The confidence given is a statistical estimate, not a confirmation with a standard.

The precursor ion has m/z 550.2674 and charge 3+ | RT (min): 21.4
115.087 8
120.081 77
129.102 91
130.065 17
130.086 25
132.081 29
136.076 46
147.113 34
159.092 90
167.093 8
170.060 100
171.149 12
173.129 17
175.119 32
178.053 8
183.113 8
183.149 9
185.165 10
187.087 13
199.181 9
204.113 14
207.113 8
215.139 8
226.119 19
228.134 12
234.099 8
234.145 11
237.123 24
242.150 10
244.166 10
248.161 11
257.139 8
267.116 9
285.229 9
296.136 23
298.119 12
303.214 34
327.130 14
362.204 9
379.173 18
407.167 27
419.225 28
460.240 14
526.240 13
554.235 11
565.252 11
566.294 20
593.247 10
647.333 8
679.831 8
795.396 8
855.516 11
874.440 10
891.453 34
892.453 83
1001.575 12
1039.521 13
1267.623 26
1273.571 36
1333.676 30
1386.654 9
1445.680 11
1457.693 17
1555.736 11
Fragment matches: y1 at 147.113; y2 at 248.161; y4 at 362.204; y5 at 419.225; y6 at 566.294; y8 at 795.396; y9 at 892.453; y10 at 1039.521; b6++ at 379.173; y1-H2O at 129.102; y1-NH3 at 130.086; y9-H2O at 874.440; y14-NH3 at 1445.680; b2-NH3 at 298.119; b5-NH3 at 593.247; internal GTH at 296.136; imm(F) at 120.081; imm(W) at 159.092
Putative peptide: WQGTHFPQTFGGGTK (99%)
Mods: none
Molecular formula: C76H105N21O21
Theoretical neutral mass: 1647.7794 Da
Intensity explained: 42%
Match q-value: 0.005

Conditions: Digestion enzyme: trypsin. Source instrument: Q Exactive.